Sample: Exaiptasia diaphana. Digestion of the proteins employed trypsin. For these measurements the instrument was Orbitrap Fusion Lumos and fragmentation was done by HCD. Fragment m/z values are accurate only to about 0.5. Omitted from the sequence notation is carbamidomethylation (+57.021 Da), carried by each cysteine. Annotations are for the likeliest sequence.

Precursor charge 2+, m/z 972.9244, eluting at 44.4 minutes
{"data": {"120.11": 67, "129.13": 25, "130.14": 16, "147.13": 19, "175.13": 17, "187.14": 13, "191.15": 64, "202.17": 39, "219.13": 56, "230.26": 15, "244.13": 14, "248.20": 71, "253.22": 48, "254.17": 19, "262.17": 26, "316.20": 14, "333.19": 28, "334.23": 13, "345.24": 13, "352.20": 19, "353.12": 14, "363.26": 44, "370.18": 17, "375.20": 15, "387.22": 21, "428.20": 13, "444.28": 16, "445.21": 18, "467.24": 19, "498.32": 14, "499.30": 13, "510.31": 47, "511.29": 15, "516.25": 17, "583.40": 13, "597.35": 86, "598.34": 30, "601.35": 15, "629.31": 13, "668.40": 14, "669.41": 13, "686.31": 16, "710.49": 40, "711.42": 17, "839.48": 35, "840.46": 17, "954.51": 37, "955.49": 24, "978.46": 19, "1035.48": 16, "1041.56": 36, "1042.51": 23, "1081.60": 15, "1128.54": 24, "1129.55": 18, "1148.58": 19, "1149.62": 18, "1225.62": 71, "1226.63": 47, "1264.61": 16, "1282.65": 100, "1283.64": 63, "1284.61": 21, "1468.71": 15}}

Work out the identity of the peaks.
mz,ion
147.13,y1 +K
248.20,y2 +T
363.26,y3 +D
510.31,y4 +F
597.35,y5 +S
710.49,y6 +L
839.48,y7 +E
954.51,y8 +D
1041.56,y9 +S
1128.54,y10 +S
1225.62,y11 +P
1282.65,y12 +G
1468.71,y14 +GE
219.13,b2 +AF
333.19,b3 +N
129.13,y1-H2O
230.26,y2-H2O
345.24,y3-H2O
1264.61,y12-H2O
316.20,b3-NH3
516.25,b6-H2O
191.15,a2
120.11,Imm-F
511.29,y4 iso1
598.34,y5 iso1
711.42,y6 iso1
840.46,y7 iso1
955.49,y8 iso1
1042.51,y9 iso1
1129.55,y10 iso1
1226.63,y11 iso1
1283.64,y12 iso1

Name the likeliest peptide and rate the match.
AFNSGGEGPSSDELSFDTK
Probability: 99%
Not ruled out: n/a

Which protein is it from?
Neuroglian-like (A0A913YNL4), residues 924 to 942.

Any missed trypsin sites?
Zero missed sites.

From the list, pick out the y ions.
y1, y2, y3, y4, y5, y6, y7, y8, y9, y10, y11, y12 and y14.